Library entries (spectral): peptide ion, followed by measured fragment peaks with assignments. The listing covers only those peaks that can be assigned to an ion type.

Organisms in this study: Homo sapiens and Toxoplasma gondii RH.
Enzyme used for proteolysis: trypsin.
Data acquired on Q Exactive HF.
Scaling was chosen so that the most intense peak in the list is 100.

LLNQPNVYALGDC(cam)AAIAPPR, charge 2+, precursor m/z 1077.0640
199.180 1 a2
212.103 1 PN internal
227.176 2 b2
243.109 1 NQ internal
311.172 2 PNV internal
341.219 2 b3
369.225 6 y3
440.263 4 y4
469.279 2 b4
658.352 1 PNVYAL internal
855.452 15 y8
897.949 4 y17-H2O++
925.479 1 b8-NH3
1027.499 32 y10
1140.585 27 y11
1211.622 35 y12
1374.684 66 y13
1455.730 4 y14-H2O
1684.848 100 y16
Chance of being right: 99%

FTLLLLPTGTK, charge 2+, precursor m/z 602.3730
120.081 4 imm F
187.145 2 TL-CO internal
199.181 3 LL-CO internal
215.140 2 TL internal
221.129 7 a2
227.176 5 LL internal
231.113 11 b2-H2O
249.124 5 b2
305.183 4 y3
328.224 3 TLL internal
340.260 4 LLL internal
344.198 20 b3-H2O
357.176 4 PTGT internal
362.207 4 b3
388.220 2 y4-H2O
406.232 4 y4
441.312 2 TLLL internal
447.298 2 a4
457.282 2 b4-H2O
475.292 3 b4
485.272 13 y5-H2O
503.284 100 y5
598.360 3 y6-H2O
616.368 48 y6
729.451 67 y7
842.536 63 y8
955.628 30 y9
Chance of being right: 99%

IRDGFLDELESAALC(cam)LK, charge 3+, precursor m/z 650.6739
120.081 4 imm F
233.165 3 FL-CO internal
261.160 3 FL internal
420.228 8 y3
533.313 9 y4
589.314 8 b5
604.351 13 y5
675.392 13 y6
702.397 10 b6
762.420 33 y7
817.422 57 b7
873.447 8 y8-H2O
891.461 24 y8
918.472 15 a8
929.443 3 b8-NH3
946.465 100 b8
1004.542 6 y9
1031.558 6 a9
1059.545 14 b9
Chance of being right: 99%

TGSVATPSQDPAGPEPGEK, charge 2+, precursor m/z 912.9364
428.175 3 PSQD internal
430.231 11 y4
499.253 3 b6-H2O
654.813 3 y13++
656.326 4 y6
696.322 2 y7-NH3
713.349 11 y7
784.379 3 y8
863.429 3 y9-H2O
881.437 66 y9
903.919 2 p-H2O++
996.469 11 y10
1107.497 3 y11-NH3
1211.550 13 y12
1290.581 7 y13-H2O
1308.612 100 y13
1409.652 16 y14
1480.691 12 y15
Chance of being right: 99%

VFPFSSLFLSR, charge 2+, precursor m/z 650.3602
120.081 8 imm F
173.129 1 SL-CO internal
175.119 4 y1
201.124 2 SL internal
217.134 8 FP-CO internal
219.149 4 a2
233.166 4 LF-CO internal
235.108 1 FS internal
245.129 5 FP internal
261.160 3 LF internal
330.181 3 SLF-H2O internal
332.160 2 PFS internal
348.190 2 SLF internal
375.236 2 y3
522.301 6 y4
722.420 13 y6
809.453 69 y7
956.522 63 y8
1053.574 100 y9
Chance of being right: 99%

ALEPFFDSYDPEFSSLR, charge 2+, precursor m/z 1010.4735
157.134 1 a2
185.129 1 b2
217.134 4 PF-CO internal
245.129 3 PF internal
392.198 2 PFF internal
410.171 1 FFD internal
462.268 2 y4
507.225 5 PFFD internal
594.255 1 PFFDS internal
609.336 5 y5
817.417 4 y7-H2O
835.432 100 y7
933.439 1 y8-NH3
950.460 17 y8
1113.524 14 y9
1200.556 33 y10
1297.568 3 y11-H2O
1315.583 40 y11
1462.651 45 y12
1609.719 14 y13
1706.771 28 y14
Chance of being right: 99%